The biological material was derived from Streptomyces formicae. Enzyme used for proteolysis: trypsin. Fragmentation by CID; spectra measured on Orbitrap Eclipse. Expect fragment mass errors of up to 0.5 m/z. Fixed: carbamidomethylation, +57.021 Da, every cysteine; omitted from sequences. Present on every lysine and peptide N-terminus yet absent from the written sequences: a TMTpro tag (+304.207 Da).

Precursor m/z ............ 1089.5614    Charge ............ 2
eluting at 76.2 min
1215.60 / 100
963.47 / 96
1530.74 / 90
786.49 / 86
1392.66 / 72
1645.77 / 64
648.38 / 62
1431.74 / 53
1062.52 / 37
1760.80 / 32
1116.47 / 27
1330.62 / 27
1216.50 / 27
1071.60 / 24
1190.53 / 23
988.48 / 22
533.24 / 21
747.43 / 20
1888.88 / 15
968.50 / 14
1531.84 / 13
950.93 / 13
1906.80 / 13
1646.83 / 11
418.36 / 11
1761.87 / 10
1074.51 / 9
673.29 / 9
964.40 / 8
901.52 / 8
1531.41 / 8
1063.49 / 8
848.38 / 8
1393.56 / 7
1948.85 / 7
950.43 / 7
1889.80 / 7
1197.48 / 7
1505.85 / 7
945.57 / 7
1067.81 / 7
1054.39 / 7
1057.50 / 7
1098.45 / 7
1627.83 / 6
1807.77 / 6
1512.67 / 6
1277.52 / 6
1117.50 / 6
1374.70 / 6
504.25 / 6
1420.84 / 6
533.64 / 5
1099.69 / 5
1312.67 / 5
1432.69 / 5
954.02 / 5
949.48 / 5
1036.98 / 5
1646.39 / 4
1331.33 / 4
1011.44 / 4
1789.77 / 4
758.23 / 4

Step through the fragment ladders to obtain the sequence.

The 2+ precursor ion, m/z 1089.5614, has neutral mass 2177.108 Da.

Take water plus a proton (19.018) as the start and read the y series from the C-terminus:
y? 673.29: +654.27 = a gap, not read here
y? 786.49: +113.20 = L/I
y? 901.52: +115.03 = D
y? 988.48: +86.96 = S
y? 1116.47: +127.99 = Q
y? 1215.60: +99.13 = V
y? 1330.62: +115.02 = D
y? 1431.74: +101.12 = T
y? 1530.74: +99.00 = V
y? 1645.77: +115.03 = D
y? 1760.80: +115.03 = D
Last y ion to whole peptide (MH+): 417.32 = L/I with the terminal +304.21

b ladder as read from the N-terminus, with a proton (1.007) as the base:
b1 418.36: +417.35 = L/I with the terminal +304.21
b2 533.24: +114.88 = D
b3 648.38: +115.14 = D
b4 747.43: +99.05 = V
b5 848.38: +100.95 = T
b6 963.47: +115.09 = D
b7 1062.52: +99.05 = V
b8 1190.53: +128.01 = Q
b9 1277.52: +86.99 = S
b10 1392.66: +115.14 = D
b11 1505.85: +113.19 = L/I
b? 1807.77: +301.92 = a gap, not read here
b? 1906.80: +99.03 = V
Delta mass, final b ion to full peptide (MH+ minus water): 253.30 = possibly P + R (order not shown)

Partial sequence: LDDVTDVQSDL(301.92 Da)V(253.30 Da). Mass does not tell L from I, so L stands for either.

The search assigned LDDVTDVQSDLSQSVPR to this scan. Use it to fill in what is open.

SQS weighs 302.123, for the gap of 301.92.
PR weighs 253.154, for the gap of 253.30.
Total: 2177.114 Da calculated, 2177.108 Da from the precursor.

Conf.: 99%
What each peak is: 1215.60 [y11] | 963.47 [b6] | 1530.74 [y14] | 786.49 [y7] | 1392.66 [b10] | 1645.77 [y15] | 648.38 [b3] | 1431.74 [y13] | 1062.52 [b7] | 1760.80 [y16] | 1116.47 [y10] | 1330.62 [y12] | 1216.50 [y11+i] | 1190.53 [b8] | 988.48 [y9] | 533.24 [b2] | 747.43 [b4] | 1888.88 [b15-H2O] | 1906.80 [b15] | 418.36 [b1] | 1761.87 [y16+i] | 673.29 [y6] | 964.40 [b6+i] | 901.52 [y8] | 1063.49 [b7+i] | 848.38 [b5] | 1393.56 [b10+i] | 1889.80 [b15-H2O+i] | 1505.85 [b11] | 945.57 [b6-H2O] | 1098.45 [y10-H2O] | 1627.83 [y15-H2O] | 1807.77 [b14] | 1512.67 [y14-H2O] | 1277.52 [b9] | 1117.50 [y10+i] | 1374.70 [b10-H2O] | 1312.67 [y12-H2O] | 1432.69 [y13+i] | 1789.77 [b14-H2O]